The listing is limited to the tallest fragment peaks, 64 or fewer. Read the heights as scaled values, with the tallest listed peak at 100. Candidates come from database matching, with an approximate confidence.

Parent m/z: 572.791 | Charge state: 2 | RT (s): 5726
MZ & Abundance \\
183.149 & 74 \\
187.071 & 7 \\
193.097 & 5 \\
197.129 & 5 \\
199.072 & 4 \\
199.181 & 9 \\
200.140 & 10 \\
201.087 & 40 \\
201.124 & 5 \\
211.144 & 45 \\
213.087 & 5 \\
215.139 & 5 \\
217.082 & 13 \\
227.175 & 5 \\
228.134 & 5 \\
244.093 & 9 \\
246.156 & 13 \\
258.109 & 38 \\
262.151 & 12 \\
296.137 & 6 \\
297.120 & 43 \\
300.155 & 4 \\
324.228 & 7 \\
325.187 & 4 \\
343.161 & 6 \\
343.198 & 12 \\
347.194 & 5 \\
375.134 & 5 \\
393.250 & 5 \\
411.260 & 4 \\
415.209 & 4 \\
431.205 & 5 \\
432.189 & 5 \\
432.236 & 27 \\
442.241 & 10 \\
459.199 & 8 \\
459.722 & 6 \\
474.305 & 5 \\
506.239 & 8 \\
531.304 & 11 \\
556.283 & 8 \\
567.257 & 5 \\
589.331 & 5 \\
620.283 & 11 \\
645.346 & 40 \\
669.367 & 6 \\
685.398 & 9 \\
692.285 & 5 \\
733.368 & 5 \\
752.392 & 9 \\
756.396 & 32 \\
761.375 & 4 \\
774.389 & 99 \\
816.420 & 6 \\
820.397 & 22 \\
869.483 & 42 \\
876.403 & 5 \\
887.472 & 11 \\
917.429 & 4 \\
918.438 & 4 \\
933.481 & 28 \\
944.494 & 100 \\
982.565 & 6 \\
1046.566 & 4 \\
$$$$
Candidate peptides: {"AEGIENVWAR": "99%"}
PTMs: none | Elemental formula: C50H77N15O16 | Calculated monoisotopic mass: 1143.5673 Da | Intensity explained: 41% | Cleavages seen: 7 of 9 | Source protein: Aminotransferase, class V (CT0070, Q8KG98) | Residues: 257-266 | Taxon: Chlorobaculum tepidum | Neutral mass: 1143.567 Da | Order taken from the database: A1-E2, A9-R10
Peak labels: 246.16 y2, 432.24 y3, 531.30 y4, 645.35 y5, 774.39 y6, 887.47 y7, 944.49 y8, 201.09 b2, 258.11 b3, 415.21 y3-NH3, 300.16 internal-EGI, 343.16 internal-ENV

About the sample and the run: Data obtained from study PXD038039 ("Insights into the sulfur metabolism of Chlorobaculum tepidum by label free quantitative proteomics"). The specimen is from Chlorobaculum tepidum TLS. Sample conditions: material: whole cell lysate; time: 40 hours post incubation. Digest: trypsin. Fragmentation by HCD.